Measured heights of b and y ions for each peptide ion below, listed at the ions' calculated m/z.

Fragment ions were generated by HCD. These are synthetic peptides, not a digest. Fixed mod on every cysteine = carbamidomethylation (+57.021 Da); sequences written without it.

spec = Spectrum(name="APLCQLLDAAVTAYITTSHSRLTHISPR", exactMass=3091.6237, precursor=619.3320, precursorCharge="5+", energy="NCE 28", masses=[169.097,175.119,282.181,305.177,359.204,464.588,472.288,498.271,533.809,535.966,570.270,590.320,602.339,609.347,613.999,645.855,647.682,680.704,683.354,696.379,704.383,710.394,746.903,757.391,766.405,796.439,803.445,884.480,884.976,911.466,920.495,971.019,982.503,1020.553,1053.540,1056.071,1152.608], heights=[87,118,74,31,30,41,44,147,63,200,259,661,146,53,467,173,819,396,622,276,165,35,999,28,93,120,700,128,634,438,311,451,180,84,193,37,29], ann=["b2","y1","b3","y5^2","y3","y12^3","y4","y13^3","y9^2","y14^3","b5","y15^3","y10^2","y5","y16^3","y11^2","y17^3","y18^3","b6","y12^2","y19^3","y6","y13^2","b21^3","y21^3","b7","y14^2","y24^3","y15^2","b8","y16^2","y17^2","b9","y18^2","b10","y19^2","b11"])

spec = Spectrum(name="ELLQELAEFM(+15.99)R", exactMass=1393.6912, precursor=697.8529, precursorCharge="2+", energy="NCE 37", masses=[175.119,243.134,322.154,356.218,391.697,469.223,484.277,598.265,613.319,669.302,782.387,911.429,1039.488,1152.572], heights=[250,999,70,107,6,224,55,235,33,445,315,306,137,42], ann=["y1","b2","y2","b3","y6^2","y3","b4","y4","b5","y5","y6","y7","y8","y9"])

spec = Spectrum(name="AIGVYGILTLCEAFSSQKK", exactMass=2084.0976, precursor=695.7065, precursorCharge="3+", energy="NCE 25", masses=[147.113,185.128,242.150,275.208,341.218,504.282,561.303,577.330,599.300,649.824,706.366,724.399,762.908,791.419,795.436,872.951,922.485,924.479,950.995,1007.538,1084.509,1197.593,1298.641,1411.725], heights=[13,232,152,11,128,29,6,23,6,48,101,21,47,313,17,830,76,16,999,9,44,23,37,25], ann=["y1","b2","b3","y2","b4","b5","b6","y5","y10^2","y11^2","y12^2","y6","y13^2","y14^2","y7","y15^2","y16^2","y8","y17^2","y18^2","y9","y10","y11","y12"])

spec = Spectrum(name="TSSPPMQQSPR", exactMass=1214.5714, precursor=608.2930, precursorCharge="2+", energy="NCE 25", masses=[175.119,189.087,272.172,276.119,359.204,373.172,422.211,470.225,470.737,487.262,514.253,601.265,615.321,729.324,746.361,843.414,857.382,940.467,944.414,1027.499], heights=[13,23,25,5,25,4,45,6,999,32,310,5,26,5,22,159,6,130,6,42], ann=["y1","b2","y2","b3","y3","b4","y7^2","b5","y8^2","y4","y9^2","b6","y5","b7","y6","y7","b8","y8","b9","y9"])

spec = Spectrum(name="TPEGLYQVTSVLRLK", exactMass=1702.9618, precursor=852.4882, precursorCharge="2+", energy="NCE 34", masses=[147.113,199.108,260.197,328.150,385.172,416.298,498.256,522.332,529.382,603.864,628.450,660.406,661.319,688.917,715.482,722.893,753.438,779.435,789.378,801.964,816.530,888.446,915.599,989.494,1043.657,1206.720,1288.678,1319.805,1376.826,1444.779,1505.869], heights=[46,373,60,171,318,146,339,8,160,61,107,33,132,167,300,109,113,60,131,529,893,99,693,23,839,999,10,116,362,25,139], ann=["y1","b2","y2","b3","b4","y3","b5","y9^2","y4","y10^2","y5","y11^2","b6","y12^2","y6","b13^2","y13^2","b14^2","b7","y14^2","y7","b8","y8","b9","y9","y10","b12","y11","y12","b13","y13"])

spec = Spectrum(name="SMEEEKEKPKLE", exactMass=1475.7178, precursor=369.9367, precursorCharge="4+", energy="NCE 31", masses=[148.060,219.080,243.650,261.145,331.152,348.122,389.239,436.266,486.292,500.787,565.309,614.387,629.830,743.430,871.525,1000.567], heights=[628,148,279,307,113,47,166,142,999,97,153,181,269,140,75,46], ann=["y1","b2","y4^2","y2","b8^3","b3","y3","y7^2","y4","y8^2","y9^2","y5","y10^2","y6","y7","y8"])

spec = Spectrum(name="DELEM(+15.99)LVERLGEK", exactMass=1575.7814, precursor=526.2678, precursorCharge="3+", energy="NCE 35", masses=[147.113,245.077,276.155,301.685,333.177,358.161,366.206,415.740,446.261,472.282,487.203,545.800,602.362,610.321,634.239,666.863,731.405,830.473,943.557,1090.593,1219.635], heights=[185,907,42,22,102,60,85,166,60,219,12,539,133,808,8,999,337,313,261,68,11], ann=["y1","b2","y2","y5^2","y3","b3","y6^2","y7^2","y4","y8^2","b4","y9^2","y5","y10^2","b5","y11^2","y6","y7","y8","y9","y10"])

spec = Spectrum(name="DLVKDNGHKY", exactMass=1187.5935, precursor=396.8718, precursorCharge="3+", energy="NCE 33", masses=[182.081,224.121,229.118,252.632,309.653,310.176,328.187,367.167,431.214,440.220,447.235,456.282,480.749,504.257,504.267,537.291,571.309,618.299,733.326,742.373,861.421,960.490], heights=[256,69,405,83,74,583,18,31,999,15,215,24,622,201,201,55,42,244,750,11,262,13], ann=["y1","y3^2","b2","y4^2","y5^2","y2","b3","y6^2","y7^2","b8^2","y3","b4","y8^2","y4","b9^2","y9^2","b5","y5","y6","b7","y7","y8"])

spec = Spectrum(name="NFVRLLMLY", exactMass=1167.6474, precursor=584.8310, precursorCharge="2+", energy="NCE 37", masses=[182.081,259.148,262.119,295.165,315.690,361.187,517.288,630.372,743.456,808.475,874.497,907.543,987.581,1054.612], heights=[508,42,91,229,49,31,183,233,601,108,999,316,160,24], ann=["y1","b4^2","b2","y2","b5^2","b3","b4","b5","b6","y6","b7","y7","b8","y8"])

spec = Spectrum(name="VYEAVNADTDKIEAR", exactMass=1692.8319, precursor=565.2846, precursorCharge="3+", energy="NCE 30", masses=[175.119,246.156,263.139,375.199,392.182,416.730,463.219,474.243,488.283,509.762,566.783,616.318,651.836,716.357,731.405,797.889,832.452,947.479,1018.516,1132.559], heights=[59,141,307,85,70,18,49,33,65,72,433,330,606,999,49,342,85,144,104,169], ann=["y1","y2","b2","y3","b3","y7^2","b4","y8^2","y4","y9^2","y10^2","y11^2","y12^2","y13^2","y6","y14^2","y7","y8","y9","y10"])

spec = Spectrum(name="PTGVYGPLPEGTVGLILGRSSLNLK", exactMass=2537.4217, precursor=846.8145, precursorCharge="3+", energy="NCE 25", masses=[147.113,199.108,256.129,260.197,355.198,518.261,575.282,764.464,785.419,874.510,877.512,882.472,934.054,982.581,1011.091,1092.623,1140.123,1142.157,1170.668,1196.665,1221.192], heights=[48,175,180,42,747,402,232,51,125,53,530,42,26,719,999,941,50,47,219,24,83], ann=["y1","b2","b3","y2","b4","b5","b6","y15^2","b8","y8","y17^2","b9","y18^2","y19^2","y20^2","y21^2","b23^2","y22^2","y23^2","b24^2","y24^2"])

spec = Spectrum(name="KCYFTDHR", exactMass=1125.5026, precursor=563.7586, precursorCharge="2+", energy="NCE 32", masses=[175.119,289.133,312.178,499.711,528.253,675.321,815.339,838.384,998.415], heights=[330,112,999,61,78,142,171,300,381], ann=["y1","b2","y2","y7^2","y4","y5","b6","y6","y7"])

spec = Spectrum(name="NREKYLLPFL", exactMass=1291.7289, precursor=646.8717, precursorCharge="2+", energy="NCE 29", masses=[132.102,271.151,279.170,346.180,376.223,400.194,402.722,459.264,489.307,507.790,528.289,581.324,691.352,804.436,893.549,917.520,1161.641], heights=[7,13,144,4,897,17,22,65,75,143,32,178,37,143,3,999,10], ann=["y1","b2","y2","b5^2","y3","b3","b6^2","b7^2","y4","b8^2","b4","b9^2","b5","b6","y7","b7","b9"])

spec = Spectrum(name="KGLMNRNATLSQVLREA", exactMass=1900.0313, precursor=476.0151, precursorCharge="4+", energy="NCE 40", masses=[186.124,219.098,244.645,294.179,299.208,350.700,375.199,396.217,407.721,430.248,443.240,488.283,493.764,550.306,587.351,593.822,657.851,700.392,715.410,802.442,885.472,915.526,986.520], heights=[31,16,11,14,36,10,258,11,107,32,169,999,335,142,598,73,37,26,110,56,24,9,33], ann=["b2","y2","y4^2","y5^2","b3","b6^2","y3","b11^3","b7^2","b4","b8^2","y4","b9^2","b10^2","y5","b11^2","b12^2","b6","y6","y7","b8","y8","b9"])